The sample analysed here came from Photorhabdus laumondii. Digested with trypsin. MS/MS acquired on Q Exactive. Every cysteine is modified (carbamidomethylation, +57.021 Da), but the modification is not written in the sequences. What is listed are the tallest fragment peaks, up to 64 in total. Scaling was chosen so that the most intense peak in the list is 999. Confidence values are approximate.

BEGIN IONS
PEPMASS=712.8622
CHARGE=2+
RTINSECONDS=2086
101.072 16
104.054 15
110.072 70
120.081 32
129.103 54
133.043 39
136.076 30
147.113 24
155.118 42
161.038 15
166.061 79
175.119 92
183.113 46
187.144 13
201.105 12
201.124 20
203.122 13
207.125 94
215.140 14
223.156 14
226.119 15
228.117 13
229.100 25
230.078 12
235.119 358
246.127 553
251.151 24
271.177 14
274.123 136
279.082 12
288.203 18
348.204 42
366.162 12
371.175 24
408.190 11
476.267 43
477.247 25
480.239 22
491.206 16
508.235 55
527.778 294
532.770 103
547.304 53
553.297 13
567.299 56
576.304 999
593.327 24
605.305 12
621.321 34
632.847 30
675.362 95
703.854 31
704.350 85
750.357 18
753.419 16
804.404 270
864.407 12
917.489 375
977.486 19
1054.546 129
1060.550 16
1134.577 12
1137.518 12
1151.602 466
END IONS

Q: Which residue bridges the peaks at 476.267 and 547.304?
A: A difference of 71.037 is observed; it matches alanine (A), residue mass 71.037.

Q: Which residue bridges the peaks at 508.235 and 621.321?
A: The residue mass of leucine or isoleucine (L/I) is 113.084, which matches the gap of 113.086.

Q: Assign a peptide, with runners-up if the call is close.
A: CLPHLEQAGMLR (0.99)

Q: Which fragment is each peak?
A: 101.072 is imm(Q); 104.054 is imm(M); 110.072 is imm(H); 133.043 is a1; 175.119 is y1; 207.125 is int PH-CO; 223.156 is int HL-CO; 235.119 is int PH; 246.127 is a2; 251.151 is int HL; 271.177 is y2-NH3; 274.123 is b2; 288.203 is y2; 348.204 is int LPH; 371.175 is b3; 476.267 is y4; 477.247 is int PHLE; 480.239 is a4; 508.235 is b4; 527.778 is y9++; 547.304 is y5; 567.299 is y10-H2O++; 576.304 is y10++; 593.327 is a5; 605.305 is int PHLEQ; 621.321 is b5; 632.847 is y11++; 675.362 is y6; 703.854 is prec-H2O++; 704.350 is prec-NH3++; 750.357 is b6; 804.404 is y7; 917.489 is y8; 1054.546 is y9; 1134.577 is y10-NH3; 1137.518 is b10; 1151.602 is y10

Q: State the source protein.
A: Ribosome-binding ATPase YchF (ychF, A0A6L9JL34), residues 168 to 179.

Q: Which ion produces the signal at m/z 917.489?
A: m/z 917.489 is due to y8, that is, the last 8 residues (LEQAGMLR), charge 1+.